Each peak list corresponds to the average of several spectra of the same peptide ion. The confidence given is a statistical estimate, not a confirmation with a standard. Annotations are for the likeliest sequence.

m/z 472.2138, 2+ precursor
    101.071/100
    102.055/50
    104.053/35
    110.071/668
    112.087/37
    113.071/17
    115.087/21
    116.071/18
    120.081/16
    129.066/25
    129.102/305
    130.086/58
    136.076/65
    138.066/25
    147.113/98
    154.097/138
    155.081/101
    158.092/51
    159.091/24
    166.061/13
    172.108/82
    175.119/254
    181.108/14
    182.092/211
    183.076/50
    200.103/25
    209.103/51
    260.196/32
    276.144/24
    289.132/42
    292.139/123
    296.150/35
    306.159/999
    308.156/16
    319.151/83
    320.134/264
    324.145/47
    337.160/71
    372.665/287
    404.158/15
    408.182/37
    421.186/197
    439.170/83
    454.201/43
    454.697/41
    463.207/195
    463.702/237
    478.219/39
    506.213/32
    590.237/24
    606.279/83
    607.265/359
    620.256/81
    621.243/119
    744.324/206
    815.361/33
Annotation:
101.071 a1
104.053 immonium M
110.071 immonium H
112.087 immonium R-NH3
158.092 y1-NH3
159.091 immonium W
172.108 a2
175.119 y1
181.108 internal-AH-CO
182.092 b2-H2O
183.076 b2-NH3
200.103 b2
209.103 internal-AH
289.132 y2-NH3
296.150 internal-HW-CO
306.159 y2
319.151 b3-H2O
320.134 b3-NH3
324.145 internal-HW
337.160 b3
372.665 y5++
404.158 y3-NH3
408.182 y6++
421.186 y3
439.170 internal-HWN[Deamidated]
463.207 precursor-H2O++
463.702 precursor-NH3++
506.213 b4-NH3
590.237 y4-NH3
607.265 y4
620.256 b5-H2O
621.243 b5-NH3
744.324 y5
815.361 y6
ID: QAHWN[Deamidated]MR (confident, 99%)
Formula: C40H58N14O11S
Theoretical neutral mass: 942.4130 Da
Backbone bonds with an ion: 6 of 6
Protein: DNA protection during starvation protein (dps, P0ABT2)
Location: 49-55

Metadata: Sample source (organism): Escherichia coli. The spectra were recorded with HCD fragmentation.